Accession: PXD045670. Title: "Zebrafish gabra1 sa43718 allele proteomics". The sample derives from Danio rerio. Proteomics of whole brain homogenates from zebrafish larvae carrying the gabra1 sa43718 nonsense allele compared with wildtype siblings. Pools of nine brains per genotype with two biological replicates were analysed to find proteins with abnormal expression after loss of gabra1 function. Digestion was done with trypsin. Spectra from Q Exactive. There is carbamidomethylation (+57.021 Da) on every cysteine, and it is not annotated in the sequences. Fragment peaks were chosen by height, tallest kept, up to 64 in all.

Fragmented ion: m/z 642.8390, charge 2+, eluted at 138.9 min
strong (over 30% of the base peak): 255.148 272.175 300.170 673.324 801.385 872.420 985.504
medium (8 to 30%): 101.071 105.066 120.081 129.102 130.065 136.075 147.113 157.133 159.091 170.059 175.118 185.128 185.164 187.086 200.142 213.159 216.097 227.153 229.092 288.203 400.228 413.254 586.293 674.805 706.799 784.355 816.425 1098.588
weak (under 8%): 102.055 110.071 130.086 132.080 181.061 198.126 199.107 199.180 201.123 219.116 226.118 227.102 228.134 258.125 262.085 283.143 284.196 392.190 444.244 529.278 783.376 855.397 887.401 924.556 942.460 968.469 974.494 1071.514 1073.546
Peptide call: WLLAQSGEQPR (firm, 99%)
PTMs: none; Precursor error: +0.9 ppm; Bonds covered: 10 of 10; Neutral mass: 1283.663 Da; Order taken from the database: none
Ion assignments:
101.071 Imm-Q
102.055 Imm-E
157.133 internal-LA-CO
159.091 Imm-W
175.118 y1
185.128 internal-LA
216.097 internal-QS
226.118 internal-QP
255.148 y2-NH3
272.175 y2
300.170 b2
392.190 y7-H2O(2+)
400.228 y3
413.254 b3
529.278 y4
586.293 y5
673.324 y6
783.376 y7-H2O
784.355 y7-NH3
801.385 y7
855.397 y8-NH3
872.420 y8
968.469 y9-NH3
985.504 y9
1098.588 y10